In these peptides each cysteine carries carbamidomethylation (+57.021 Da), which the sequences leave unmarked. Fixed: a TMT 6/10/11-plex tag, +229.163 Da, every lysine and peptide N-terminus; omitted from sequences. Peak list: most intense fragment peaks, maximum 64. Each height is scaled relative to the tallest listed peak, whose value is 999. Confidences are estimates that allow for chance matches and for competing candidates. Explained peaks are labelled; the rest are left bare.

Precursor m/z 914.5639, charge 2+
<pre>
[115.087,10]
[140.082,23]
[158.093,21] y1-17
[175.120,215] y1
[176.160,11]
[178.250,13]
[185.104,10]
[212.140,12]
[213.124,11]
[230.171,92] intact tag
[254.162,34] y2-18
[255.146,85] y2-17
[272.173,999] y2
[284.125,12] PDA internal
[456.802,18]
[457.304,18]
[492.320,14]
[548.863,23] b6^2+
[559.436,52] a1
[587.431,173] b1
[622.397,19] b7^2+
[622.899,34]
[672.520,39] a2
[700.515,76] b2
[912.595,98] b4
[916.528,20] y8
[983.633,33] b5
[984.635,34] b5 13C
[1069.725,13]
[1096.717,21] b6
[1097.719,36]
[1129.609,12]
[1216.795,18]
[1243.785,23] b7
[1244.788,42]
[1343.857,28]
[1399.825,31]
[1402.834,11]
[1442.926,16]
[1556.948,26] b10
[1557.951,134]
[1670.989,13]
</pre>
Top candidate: KLPDALFVVDPR
Confidence: almost certain
Elemental formula: C80[13C]8H144N18[15N]2O21
Theoretical neutral mass: 1827.1024 Da
Bond coverage: 8 of 11
Source protein: Small ribosomal subunit protein uS2 (rpsB, B8FRG5)
Residues: 156-167
Organism: Desulfitobacterium hafniense
Precursor neutral mass: 1827.113 Da

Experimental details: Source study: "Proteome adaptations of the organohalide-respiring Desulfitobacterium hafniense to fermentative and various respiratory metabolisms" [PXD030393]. The sample was obtained from Desulfitobacterium hafniense DCB-2. Conditions of this sample: strain: DCB-2; material: cells; extract: OFF-Gel peptide fraction; fraction: 06. Cleaved with trypsin. Measured on Orbitrap Fusion Lumos (HCD).